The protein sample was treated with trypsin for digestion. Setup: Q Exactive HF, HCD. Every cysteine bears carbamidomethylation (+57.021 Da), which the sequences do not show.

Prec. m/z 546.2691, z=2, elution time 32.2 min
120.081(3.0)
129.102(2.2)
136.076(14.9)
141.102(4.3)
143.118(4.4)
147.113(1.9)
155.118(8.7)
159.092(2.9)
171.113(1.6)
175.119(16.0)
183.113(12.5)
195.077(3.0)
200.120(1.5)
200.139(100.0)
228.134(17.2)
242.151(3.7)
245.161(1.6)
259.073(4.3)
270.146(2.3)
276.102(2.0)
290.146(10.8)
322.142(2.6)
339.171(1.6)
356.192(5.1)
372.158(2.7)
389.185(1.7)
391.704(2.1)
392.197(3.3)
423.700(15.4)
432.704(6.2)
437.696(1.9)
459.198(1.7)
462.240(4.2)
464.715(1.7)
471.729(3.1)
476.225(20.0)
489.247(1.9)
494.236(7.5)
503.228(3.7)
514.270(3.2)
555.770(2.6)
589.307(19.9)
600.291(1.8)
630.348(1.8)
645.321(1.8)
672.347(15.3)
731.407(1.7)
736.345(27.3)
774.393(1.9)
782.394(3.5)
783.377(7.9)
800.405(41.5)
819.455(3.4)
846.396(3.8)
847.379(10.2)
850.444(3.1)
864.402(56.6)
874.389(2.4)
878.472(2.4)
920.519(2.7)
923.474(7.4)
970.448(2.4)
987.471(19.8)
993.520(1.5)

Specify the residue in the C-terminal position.
That is arginine (R).

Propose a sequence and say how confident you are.
NIQM[+15.9949]LWDR (99%)

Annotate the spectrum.
159.092 = immonium W, 175.119 = y1, 200.139 = a2, 228.134 = b2, 242.151 = int. IQ, 276.102 = int. QM[+15.9949], 290.146 = y2, 356.192 = b3, 389.185 = int. IQM[+15.9949], 423.700 = y6-H2O++, 432.704 = y6++, 459.198 = y3-NH3, 476.225 = y3, 489.247 = y7++, 503.228 = b4, 514.270 = parent-CH4SO++, 589.307 = y4, 672.347 = y5-CH4SO, 736.345 = y5, 800.405 = y6-CH4SO, 846.396 = y6-H2O, 847.379 = y6-NH3, 864.402 = y6

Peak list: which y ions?
y1, y2, y3, y4, y5, y6 and y7.

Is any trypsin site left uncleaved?
The peptide contains none.

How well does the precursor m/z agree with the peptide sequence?
+0.6 ppm, based on a calculated m/z of 546.2688.